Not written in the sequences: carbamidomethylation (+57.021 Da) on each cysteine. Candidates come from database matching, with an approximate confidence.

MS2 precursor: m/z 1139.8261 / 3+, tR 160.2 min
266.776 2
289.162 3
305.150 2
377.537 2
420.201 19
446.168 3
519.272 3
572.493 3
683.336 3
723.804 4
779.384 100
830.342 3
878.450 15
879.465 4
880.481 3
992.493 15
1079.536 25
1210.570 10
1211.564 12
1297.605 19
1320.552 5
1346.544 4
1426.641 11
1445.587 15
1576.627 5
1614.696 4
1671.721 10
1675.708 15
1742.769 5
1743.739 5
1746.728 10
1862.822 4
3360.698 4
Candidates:
1. MASQSLMCGHQDVMVAGGMESMSNVPYVMNR (almost certain)
Modified residues: only the fixed ones
Precursor error: -0.2 ppm
Bond coverage: 16 of 30
Protein match: Acetyl-CoA acetyltransferase, mitochondrial (ACAT1, P24752)
Species: Homo sapiens
Stretches of unproven order: M1-D12, G18-M19, P26-Y27, N30-R31
Peak assignments: 289.162 [y2], 420.201 [y3], 519.272 [y4], 779.384 [y6], 878.450 [y7], 992.493 [y8], 1079.536 [y9], 1210.570 [y10], 1211.564 [y10 isotope], 1297.605 [y11], 1346.544 [b12], 1426.641 [y12], 1445.587 [b13], 1576.627 [b14], 1614.696 [y14], 1671.721 [y15], 1675.708 [b15], 1742.769 [y16], 1746.728 [b16]

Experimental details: This one is from Homo sapiens. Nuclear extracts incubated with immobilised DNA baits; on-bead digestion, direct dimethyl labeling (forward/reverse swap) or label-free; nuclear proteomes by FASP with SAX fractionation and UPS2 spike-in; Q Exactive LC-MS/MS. Recorded for this sample: strain: K562; treatment: none (nuclear proteome); extract: nuclear extract, FASP digest; method: label-free, SAX fractionation; fraction: SAX pH 5. Fragmentation | HCD.